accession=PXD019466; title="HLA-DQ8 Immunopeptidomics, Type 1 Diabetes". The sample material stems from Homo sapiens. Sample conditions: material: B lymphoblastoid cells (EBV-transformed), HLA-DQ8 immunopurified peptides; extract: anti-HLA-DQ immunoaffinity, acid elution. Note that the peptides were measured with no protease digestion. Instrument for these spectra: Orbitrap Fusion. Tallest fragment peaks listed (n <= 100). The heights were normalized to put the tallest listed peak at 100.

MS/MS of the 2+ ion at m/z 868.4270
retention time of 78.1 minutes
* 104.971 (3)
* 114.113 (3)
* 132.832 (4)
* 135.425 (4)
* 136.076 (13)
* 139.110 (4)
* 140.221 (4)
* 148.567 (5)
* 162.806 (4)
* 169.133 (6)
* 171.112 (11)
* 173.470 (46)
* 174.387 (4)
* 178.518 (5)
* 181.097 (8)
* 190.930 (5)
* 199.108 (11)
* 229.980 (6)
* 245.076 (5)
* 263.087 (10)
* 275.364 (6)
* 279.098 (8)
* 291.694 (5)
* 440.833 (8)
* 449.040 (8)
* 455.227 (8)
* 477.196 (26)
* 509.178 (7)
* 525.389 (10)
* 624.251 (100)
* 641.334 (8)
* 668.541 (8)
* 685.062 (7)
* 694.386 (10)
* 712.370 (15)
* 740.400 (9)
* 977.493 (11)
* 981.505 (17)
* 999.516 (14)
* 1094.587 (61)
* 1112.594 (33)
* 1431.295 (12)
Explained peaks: imm(Y) 136.076 | a2 169.133 | int VA 171.112 | int PT-H2O 181.097 | int PT 199.108 | y2-H2O 245.076 | y2 263.087 | int YD 279.098 | int PPPY 455.227 | int PTYD 477.196 | y5 624.251 | b6 641.334 | b7 740.400 | b10-H2O 981.505 | b10 999.516 | b11-H2O 1094.587 | b11 1112.594
What it could be: {"VPPPYSVATSLPTYDE": "good, 90%"}
PTMs: none
Molecular formula: C80H118N16O27
Matched intensity: 63%
Bonds covered: 5 of 15
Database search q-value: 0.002
Source protein: NEDD4 family-interacting protein 2 (NDFIP2, Q9NV92)
Organism: Homo sapiens
Precursor neutral mass: 1734.839 Da